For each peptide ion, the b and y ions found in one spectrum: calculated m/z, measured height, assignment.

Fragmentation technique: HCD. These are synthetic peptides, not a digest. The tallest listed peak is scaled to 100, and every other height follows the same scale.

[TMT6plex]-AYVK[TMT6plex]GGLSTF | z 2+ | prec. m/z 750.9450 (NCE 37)
- 166.086 10 <y1>
- 267.134 12 <y2>
- 301.207 97 <b1>
- 354.166 1 <y3>
- 464.271 100 <b2>
- 489.313 22 <b5 2+>
- 517.824 93 <b6 2+>
- 563.339 57 <b3>
- 574.366 67 <b7 2+>
- 617.882 65 <b8 2+>
- 668.405 19 <b9 2+>
- 920.597 5 <b4>
- 938.551 30 <y7>
- 977.618 3 <b5>
- 1034.640 7 <b6>
- 1037.619 14 <y8>
- 1147.724 3 <b7>
- 1200.683 20 <y9>
- 1234.756 1 <b8>

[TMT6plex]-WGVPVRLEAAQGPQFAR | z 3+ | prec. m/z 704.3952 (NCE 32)
- 175.119 83 <y1>
- 416.250 33 <b1>
- 462.784 67 <b6 2+>
- 473.271 17 <b2>
- 572.339 100 <b3>
- 583.848 67 <b8 2+>
- 618.336 17 <y5>
- 619.366 17 <b9 2+>
- 654.885 33 <b10 2+>
- 675.357 50 <y6>
- 718.914 67 <b11 2+>
- 747.425 83 <b12 2+>
- 768.461 17 <b5>
- 770.423 33 <y14 2+>
- 803.416 33 <y7>
- 848.468 83 <y16 2+>
- 859.981 67 <b14 2+>
- 933.515 17 <b15 2+>
- 945.490 33 <y9>
- 969.033 33 <b16 2+>
- 1187.617 17 <y11>

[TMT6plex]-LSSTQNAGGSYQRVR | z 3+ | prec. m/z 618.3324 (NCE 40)
- 175.119 100 <y1>
- 215.648 3 <y3 2+>
- 274.187 18 <y2>
- 343.254 39 <b1>
- 361.209 6 <y5 2+>
- 404.725 9 <y6 2+>
- 430.286 48 <b2>
- 433.236 6 <y7 2+>
- 461.746 13 <y8 2+>
- 497.265 12 <y9 2+>
- 517.318 69 <b3>
- 554.286 7 <y10 2+>
- 668.839 5 <y12 2+>
- 712.355 10 <y13 2+>
- 721.410 6 <y5>
- 746.425 63 <b5>
- 755.871 24 <y14 2+>
- 790.405 14 <b13 2+>
- 808.442 5 <y6>
- 839.939 18 <b14 2+>
- 860.468 26 <b6>
- 865.464 11 <y7>
- 922.485 27 <y8>
- 931.505 6 <b7>
- 988.526 5 <b8>
- 993.522 9 <y9>
- 1045.548 3 <b9>
- 1107.565 10 <y10>

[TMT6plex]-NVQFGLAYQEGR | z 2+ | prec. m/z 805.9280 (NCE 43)
- 175.119 30 <y1>
- 232.140 37 <y2>
- 344.213 100 <b1>
- 361.183 5 <y3>
- 443.282 40 <b2>
- 489.242 5 <y4>
- 571.340 49 <b3>
- 652.305 5 <y5>
- 718.409 14 <b4>
- 723.342 6 <y6>
- 775.430 47 <b5>
- 836.426 2 <y7>
- 888.514 12 <b6>
- 893.448 7 <y8>
- 959.551 5 <b7>
- 1040.516 5 <y9>
- 1168.575 2 <y10>
- 1267.643 2 <y11>

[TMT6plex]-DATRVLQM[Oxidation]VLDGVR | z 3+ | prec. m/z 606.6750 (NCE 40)
- 175.119 42 <y1>
- 274.187 1 <y2>
- 331.209 100 <y3>
- 337.195 12 <b4 2+>
- 345.197 9 <b1>
- 386.729 2 <b5 2+>
- 416.234 7 <b2>
- 443.271 6 <b6 2+>
- 446.236 7 <y4>
- 507.301 15 <b7 2+>
- 517.282 7 <b3>
- 559.320 11 <y5>
- 580.818 6 <b8 2+>
- 630.353 3 <b9 2+>
- 658.388 10 <y6>
- 673.383 1 <b4>
- 686.895 1 <b10 2+>
- 737.414 2 <y13 2+>
- 744.408 6 <b11 2+>
- 772.919 3 <b12 2+>
- 805.424 2 <y7>
- 885.536 1 <b6>
- 1013.594 2 <b7>

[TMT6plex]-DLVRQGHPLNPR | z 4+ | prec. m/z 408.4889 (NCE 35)
- 175.119 41 <y1>
- 272.172 25 <y2>
- 298.679 40 <y5 2+>
- 345.197 41 <b1>
- 345.868 5 <b7 3+>
- 357.229 11 <b4 2+>
- 386.215 59 <y3>
- 421.258 8 <b5 2+>
- 449.769 39 <b6 2+>
- 458.281 13 <b2>
- 499.299 69 <y4>
- 518.298 100 <b7 2+>
- 557.350 7 <b3>
- 566.825 2 <b8 2+>
- 596.352 36 <y5>
- 898.531 6 <b6>

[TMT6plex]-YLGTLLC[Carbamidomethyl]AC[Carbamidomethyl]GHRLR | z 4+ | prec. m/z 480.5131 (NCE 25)
- 175.119 3 <y1>
- 343.832 6 <y8 3+>
- 381.527 10 <y9 3+>
- 393.234 4 <b1>
- 399.711 5 <y6 2+>
- 419.222 4 <y10 3+>
- 435.230 18 <y7 2+>
- 506.318 5 <b2>
- 515.245 100 <y8 2+>
- 563.339 11 <b3>
- 571.787 77 <y9 2+>
- 628.329 15 <y10 2+>
- 664.387 32 <b4>
- 678.853 3 <y11 2+>
- 707.364 2 <y12 2+>
- 777.471 24 <b5>
- 890.555 3 <b6>

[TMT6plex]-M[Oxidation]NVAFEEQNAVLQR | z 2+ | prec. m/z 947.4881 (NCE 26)
- 175.119 100 <y1>
- 377.206 50 <b1>
- 416.262 50 <y3>
- 590.317 100 <b3>
- 661.354 50 <b4>
- 828.469 50 <y7>
- 957.511 50 <y8>
- 1233.622 50 <y10>
- 1304.659 100 <y11>

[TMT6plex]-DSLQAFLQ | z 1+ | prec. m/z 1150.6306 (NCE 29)
- 147.076 2 <y1>
- 260.160 2 <y2>
- 345.197 13 <b1>
- 407.229 1 <y3>
- 432.229 13 <b2>
- 545.313 27 <b3>
- 606.325 2 <y5>
- 673.372 62 <b4>
- 744.409 77 <b5>
- 891.477 100 <b6>
- 1004.561 78 <b7>

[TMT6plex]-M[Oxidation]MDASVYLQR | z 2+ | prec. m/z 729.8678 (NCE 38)
- 175.119 100 <y1>
- 303.178 11 <y2>
- 377.206 7 <b1>
- 416.262 16 <y3>
- 508.246 4 <b2>
- 579.325 12 <y4>
- 623.273 10 <b3>
- 678.393 10 <y5>
- 765.425 10 <y6>
- 781.342 16 <b5>
- 836.462 99 <y7>
- 880.411 15 <b6>
- 951.489 22 <y8>
- 1043.474 8 <b7>
- 1082.530 14 <y9>

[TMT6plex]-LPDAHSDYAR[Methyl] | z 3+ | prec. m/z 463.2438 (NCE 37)
- 189.135 24 <y1>
- 260.172 3 <y2>
- 343.254 56 <b1>
- 381.680 17 <y6 2+>
- 417.199 4 <y7 2+>
- 423.235 35 <y3>
- 425.735 1 <b6 2+>
- 440.307 2 <b2>
- 483.248 3 <b7 2+>
- 523.239 3 <y9 2+>
- 538.262 18 <y4>
- 555.334 100 <b3>
- 625.294 62 <y5>
- 626.371 25 <b4>
- 762.353 3 <y6>
- 833.390 2 <y7>

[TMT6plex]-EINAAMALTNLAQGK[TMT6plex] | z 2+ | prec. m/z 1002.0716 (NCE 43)
- 359.213 100 <b1>
- 376.276 23 <y1>
- 433.297 42 <y2>
- 472.297 28 <b2>
- 561.356 25 <y3>
- 586.340 64 <b3>
- 632.393 25 <y4>
- 657.377 58 <b4>
- 728.414 67 <b5>
- 745.477 10 <y5>
- 859.455 38 <b6>
- 930.492 37 <b7>
- 960.568 9 <y7>
- 1043.576 12 <b8>
- 1073.652 4 <y8>
- 1144.689 9 <y9>
- 1258.666 6 <b10>
- 1346.766 4 <y11>

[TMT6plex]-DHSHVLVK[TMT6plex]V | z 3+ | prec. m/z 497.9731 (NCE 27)
- 345.197 6 <b1>
- 353.677 96 <b4 2+>
- 403.211 100 <b5 2+>
- 459.753 64 <b6 2+>
- 462.316 7 <y6 2+>
- 475.344 41 <y2>
- 482.256 7 <b2>
- 505.832 4 <y7 2+>
- 509.288 20 <b7 2+>
- 569.288 13 <b3>
- 574.413 52 <y3>
- 687.497 86 <y4>
- 706.347 13 <b4>
- 786.565 23 <y5>

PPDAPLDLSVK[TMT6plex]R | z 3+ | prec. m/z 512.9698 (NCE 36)
- 175.119 23 <y1>
- 195.113 3 <b2>
- 310.140 9 <b3>
- 359.742 2 <y4 2+>
- 381.177 8 <b4>
- 416.284 75 <y5 2+>
- 473.798 6 <y6 2+>
- 530.340 8 <y7 2+>
- 532.377 1 <y2>
- 578.866 81 <y8 2+>
- 614.385 100 <y9 2+>
- 671.898 65 <y10 2+>
- 681.895 1 <b11 2+>
- 706.341 9 <b7>
- 718.477 4 <y4>
- 720.425 82 <y11 2+>
- 831.561 5 <y5>
- 946.588 6 <y6>
- 1059.672 3 <y7>
- 1156.725 8 <y8>
- 1227.762 2 <y9>
- 1342.789 2 <y10>